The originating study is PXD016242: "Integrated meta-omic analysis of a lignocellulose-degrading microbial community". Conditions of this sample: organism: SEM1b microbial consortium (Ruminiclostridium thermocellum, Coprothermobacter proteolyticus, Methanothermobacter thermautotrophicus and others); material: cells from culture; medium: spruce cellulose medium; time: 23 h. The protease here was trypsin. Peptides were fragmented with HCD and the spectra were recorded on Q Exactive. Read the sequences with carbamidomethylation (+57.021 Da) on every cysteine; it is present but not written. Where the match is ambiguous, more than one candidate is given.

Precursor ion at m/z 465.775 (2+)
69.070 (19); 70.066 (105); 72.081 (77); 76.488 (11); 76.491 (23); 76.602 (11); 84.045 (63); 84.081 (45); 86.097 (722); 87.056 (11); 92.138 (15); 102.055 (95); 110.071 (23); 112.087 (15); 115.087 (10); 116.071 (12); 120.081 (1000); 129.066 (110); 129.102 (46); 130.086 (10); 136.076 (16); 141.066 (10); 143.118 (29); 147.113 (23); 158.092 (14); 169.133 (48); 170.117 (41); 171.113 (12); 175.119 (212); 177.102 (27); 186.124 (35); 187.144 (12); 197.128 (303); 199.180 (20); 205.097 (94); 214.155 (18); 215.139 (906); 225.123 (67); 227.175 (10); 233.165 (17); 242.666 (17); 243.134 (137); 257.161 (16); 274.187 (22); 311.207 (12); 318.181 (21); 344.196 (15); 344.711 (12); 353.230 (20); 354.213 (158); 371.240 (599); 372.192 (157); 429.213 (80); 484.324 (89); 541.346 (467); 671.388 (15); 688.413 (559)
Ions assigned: 175.119 [y1], 274.187 [y2], 371.240 [y3], 484.324 [y4], 242.666 [y4++], 541.346 [y5], 688.413 [y6], 344.711 [y6++], 243.134 [b2], 158.092 [y1-NH3], 257.161 [y2-NH3], 353.230 [y3-H2O], 354.213 [y3-NH3], 671.388 [y6-NH3], 225.123 [b2-H2O], 372.192 [b3-H2O], 429.213 [b4-H2O], 102.055 [a1], 215.139 [a2], 143.118 [int(GL-CO)], 169.133 [int(PV-CO)], 171.113 [int(GL)], 177.102 [int(FG-CO)], 197.128 [int(PV)], 205.097 [int(FG)], 318.181 [int(IFG)], 70.066 [imm(P)], 72.081 [imm(V)], 84.045 [imm(E-H2O)], 86.097 [imm(L/I)], 112.087 [imm(R-NH3)], 120.081 [imm(F)]
Proposed peptide: EIFGLPVR
Reliability: almost certain, 99%
Mods: none
Chemical formula: C44H71N11O11
Calculated mass: 929.5335 Da
Intensity explained: 91%
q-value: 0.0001
Protein match: Cell division protein FtsA (ftsA, A3DCK3)